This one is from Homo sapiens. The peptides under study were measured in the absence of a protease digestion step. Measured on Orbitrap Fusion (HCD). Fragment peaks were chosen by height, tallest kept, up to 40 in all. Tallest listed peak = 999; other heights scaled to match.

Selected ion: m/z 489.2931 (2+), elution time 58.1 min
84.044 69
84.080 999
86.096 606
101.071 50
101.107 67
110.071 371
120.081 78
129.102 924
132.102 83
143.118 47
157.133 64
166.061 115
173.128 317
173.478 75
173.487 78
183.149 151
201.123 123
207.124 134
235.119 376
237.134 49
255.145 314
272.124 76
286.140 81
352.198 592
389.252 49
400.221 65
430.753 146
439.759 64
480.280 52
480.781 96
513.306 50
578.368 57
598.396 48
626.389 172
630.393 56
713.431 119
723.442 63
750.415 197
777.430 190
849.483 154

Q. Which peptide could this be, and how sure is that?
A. KVGDLLPHV 99%

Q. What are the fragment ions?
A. 84.080 [Imm-K-NH3], 86.096 [Imm-L/I], 352.198 [y3], 235.119 [PH internal], 110.071 [Imm-H], 255.145 [y2], 750.415 [y7], 626.389 [b6], 849.483 [y8], 430.753 [b8++], 207.124 [PH-CO internal], 480.781 [precursor-NH3++], 286.140 [GDL internal], 272.124 [VGD internal], 101.107 [a1], 400.221 [b4], 723.442 [b7], 578.368 [y5], 513.306 [b5], 237.134 [y2-H2O], 598.396 [a6]

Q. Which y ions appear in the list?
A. y2, y3, y5, y7 and y8.

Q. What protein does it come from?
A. WD repeat-containing protein 19 (WDR19, Q8NEZ3), residues 884 to 892.